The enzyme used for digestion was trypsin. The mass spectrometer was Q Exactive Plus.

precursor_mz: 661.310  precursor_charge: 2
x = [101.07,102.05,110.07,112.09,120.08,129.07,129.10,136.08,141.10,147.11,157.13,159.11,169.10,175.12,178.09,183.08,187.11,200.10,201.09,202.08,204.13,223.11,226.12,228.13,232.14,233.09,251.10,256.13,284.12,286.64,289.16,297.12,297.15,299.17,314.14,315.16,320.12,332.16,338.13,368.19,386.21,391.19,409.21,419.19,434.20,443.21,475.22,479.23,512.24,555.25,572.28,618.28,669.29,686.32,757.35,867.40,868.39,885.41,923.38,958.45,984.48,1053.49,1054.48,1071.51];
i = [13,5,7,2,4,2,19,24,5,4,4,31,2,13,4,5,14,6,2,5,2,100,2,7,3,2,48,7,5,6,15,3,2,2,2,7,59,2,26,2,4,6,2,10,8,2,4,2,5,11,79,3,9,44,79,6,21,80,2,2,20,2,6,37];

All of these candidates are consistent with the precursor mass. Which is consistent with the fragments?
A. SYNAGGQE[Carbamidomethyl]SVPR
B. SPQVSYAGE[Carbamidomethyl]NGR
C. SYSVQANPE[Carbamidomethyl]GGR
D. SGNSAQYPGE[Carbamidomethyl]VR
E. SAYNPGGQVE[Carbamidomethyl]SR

C, that is, SYSVQANPE[Carbamidomethyl]GGR.

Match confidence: 90%
Interpreted peaks:
223.11	a2
885.41	y8
572.28	y5
757.35	y7
320.12	b3-H2O
251.10	b2
686.32	y6
1071.51	y10
159.11	internal SV-CO
338.13	b3
136.08	imm(Y)
868.39	y8-NH3
984.48	y9
289.16	y3
187.11	internal SV
175.12	y1
101.07	imm(Q)
555.25	y5-NH3
419.19	b4-H2O
669.29	y6-NH3
434.20	y8-H2O^2
315.16	internal SVQ
228.13	internal VQ
256.13	internal PE[Carbamidomethyl]-CO
867.40	y8-H2O
200.10	internal QA
1054.48	y10-NH3
284.12	internal PE[Carbamidomethyl]
475.22	y4
232.14	y2
618.28	b6-H2O
297.15	internal SVQ-H2O
314.14	internal QAN
112.09	imm(R-NH3)
299.17	internal VQA
169.10	internal SV-H2O
443.21	y8^2
233.09	b2-H2O